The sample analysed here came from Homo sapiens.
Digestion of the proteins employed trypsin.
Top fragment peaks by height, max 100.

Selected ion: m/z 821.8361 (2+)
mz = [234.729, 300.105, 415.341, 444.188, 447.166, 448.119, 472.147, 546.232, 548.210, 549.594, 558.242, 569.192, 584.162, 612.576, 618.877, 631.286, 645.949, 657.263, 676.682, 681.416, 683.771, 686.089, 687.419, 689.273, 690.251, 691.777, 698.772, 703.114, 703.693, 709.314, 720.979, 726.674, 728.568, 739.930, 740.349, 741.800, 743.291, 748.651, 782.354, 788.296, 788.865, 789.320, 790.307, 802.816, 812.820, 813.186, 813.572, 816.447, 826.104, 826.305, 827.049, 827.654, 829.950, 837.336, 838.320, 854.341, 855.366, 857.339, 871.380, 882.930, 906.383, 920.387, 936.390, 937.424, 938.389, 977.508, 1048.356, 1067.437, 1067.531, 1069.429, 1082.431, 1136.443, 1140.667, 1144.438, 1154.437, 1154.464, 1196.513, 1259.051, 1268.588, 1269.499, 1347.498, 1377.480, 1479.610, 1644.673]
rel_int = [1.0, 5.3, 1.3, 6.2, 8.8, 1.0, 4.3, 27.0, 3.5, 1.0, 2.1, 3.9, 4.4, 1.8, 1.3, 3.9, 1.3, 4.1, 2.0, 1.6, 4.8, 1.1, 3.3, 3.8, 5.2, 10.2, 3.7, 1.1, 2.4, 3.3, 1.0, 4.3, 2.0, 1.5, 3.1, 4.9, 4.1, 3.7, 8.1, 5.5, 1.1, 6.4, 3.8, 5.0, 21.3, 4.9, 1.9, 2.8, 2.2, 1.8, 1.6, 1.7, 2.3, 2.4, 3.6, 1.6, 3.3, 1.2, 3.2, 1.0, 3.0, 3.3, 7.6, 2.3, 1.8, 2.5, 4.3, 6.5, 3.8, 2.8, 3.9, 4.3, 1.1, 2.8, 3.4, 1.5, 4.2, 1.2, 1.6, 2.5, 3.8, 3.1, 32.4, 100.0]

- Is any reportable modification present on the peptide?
  Yes, it bears phosphorylation on Y11.

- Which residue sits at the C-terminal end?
  Lysine (K)

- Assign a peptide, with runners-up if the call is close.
  YPNNSMFNEVY[Phospho]GK, near certain, 99%

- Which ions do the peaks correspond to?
  447.166 (y3), 472.147 (int. EVY[Phospho]), 546.232 (y4), 657.263 (y5-H2O), 689.273 (b6-H2O), 690.251 (b6-NH3), 691.777 (y11++), 789.320 (y6), 812.820 (prec-H2O++), 837.336 (b7-NH3), 854.341 (b7), 936.390 (y7), 1067.437 (y8), 1136.443 (y9-H2O), 1154.464 (y9), 1196.513 (b10), 1479.610 (y12)

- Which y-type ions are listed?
  y3, y4, y6, y7, y8, y9, y11 and y12.